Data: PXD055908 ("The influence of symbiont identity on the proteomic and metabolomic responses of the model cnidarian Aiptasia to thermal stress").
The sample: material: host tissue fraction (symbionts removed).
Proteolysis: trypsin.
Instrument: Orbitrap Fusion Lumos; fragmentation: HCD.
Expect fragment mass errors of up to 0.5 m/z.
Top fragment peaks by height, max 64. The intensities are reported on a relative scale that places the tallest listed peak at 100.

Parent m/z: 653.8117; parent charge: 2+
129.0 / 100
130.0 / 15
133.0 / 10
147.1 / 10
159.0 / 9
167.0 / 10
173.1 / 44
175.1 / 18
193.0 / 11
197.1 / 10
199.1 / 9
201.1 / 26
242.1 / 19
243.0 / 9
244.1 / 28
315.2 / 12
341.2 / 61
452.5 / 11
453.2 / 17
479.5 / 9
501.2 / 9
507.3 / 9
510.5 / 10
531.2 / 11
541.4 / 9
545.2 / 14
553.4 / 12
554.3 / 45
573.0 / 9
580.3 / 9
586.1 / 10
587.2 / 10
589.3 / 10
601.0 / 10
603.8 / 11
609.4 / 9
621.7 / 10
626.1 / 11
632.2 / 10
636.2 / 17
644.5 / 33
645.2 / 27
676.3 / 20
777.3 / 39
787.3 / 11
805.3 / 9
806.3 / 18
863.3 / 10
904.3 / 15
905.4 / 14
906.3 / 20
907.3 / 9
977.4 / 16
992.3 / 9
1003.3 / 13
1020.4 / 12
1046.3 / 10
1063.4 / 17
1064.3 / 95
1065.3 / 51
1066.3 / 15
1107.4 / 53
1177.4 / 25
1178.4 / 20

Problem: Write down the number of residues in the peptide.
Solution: 12 residues long.

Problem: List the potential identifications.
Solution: DQAE(+57.02)SSTEAIAK (prob. 90%)

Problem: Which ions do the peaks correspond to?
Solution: y1-H2O at 129.0, y1 at 147.1, y2-NH3 at 201.1, b2 at 244.1, b3 at 315.2, b4 at 501.2, y5 at 531.2, y6 at 632.2, precursor-H2O++ at 644.5, y8 at 806.3, y9 at 992.3, y10 at 1063.4

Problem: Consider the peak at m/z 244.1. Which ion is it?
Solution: You are looking at b2 at m/z 244.1, which corresponds to the first 2 residues (DQ), charge 1+.

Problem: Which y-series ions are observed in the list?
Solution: y1, y5, y6, y8, y9 and y10.